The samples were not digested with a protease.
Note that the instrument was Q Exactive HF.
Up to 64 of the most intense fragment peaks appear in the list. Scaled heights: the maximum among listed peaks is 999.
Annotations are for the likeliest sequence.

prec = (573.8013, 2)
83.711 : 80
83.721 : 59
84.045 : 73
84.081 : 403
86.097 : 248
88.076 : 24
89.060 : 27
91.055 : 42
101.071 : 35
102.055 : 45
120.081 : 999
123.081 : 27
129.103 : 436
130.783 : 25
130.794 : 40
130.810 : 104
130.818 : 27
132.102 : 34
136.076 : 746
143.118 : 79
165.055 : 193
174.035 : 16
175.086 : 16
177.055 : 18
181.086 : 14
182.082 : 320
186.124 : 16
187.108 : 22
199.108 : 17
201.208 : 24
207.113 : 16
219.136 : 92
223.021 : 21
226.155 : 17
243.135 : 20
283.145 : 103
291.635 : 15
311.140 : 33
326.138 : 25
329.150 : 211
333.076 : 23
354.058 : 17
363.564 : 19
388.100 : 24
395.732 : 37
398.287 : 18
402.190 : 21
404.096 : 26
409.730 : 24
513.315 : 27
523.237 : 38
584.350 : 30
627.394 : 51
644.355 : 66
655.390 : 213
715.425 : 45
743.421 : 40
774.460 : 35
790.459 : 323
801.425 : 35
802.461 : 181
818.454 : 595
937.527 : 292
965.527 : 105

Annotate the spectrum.
182.08: y1 +Y; 329.15: y2 +F; 398.29: b3 +KIR; 513.32: b4 +D; 584.35: b5 +A; 655.39: b6 +A; 818.45: b7 +Y; 409.73: b7^2+; 965.53: b8 +F; 311.14: y2-H2O; 801.43: b7-NH3; 627.39: a6; 790.46: a7; 937.53: a8; 84.08: immonium K-NH3; 86.10: immonium L/I; 120.08: immonium F; 136.08: immonium Y

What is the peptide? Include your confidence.
KIRDAAYFY 99%

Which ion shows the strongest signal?
At m/z 120.081: immonium F, corresponding to the immonium ion of phenylalanine.

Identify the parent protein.
TPR and ankyrin repeat-containing protein 1 (TRANK1, O15050), residues 1795 to 1803.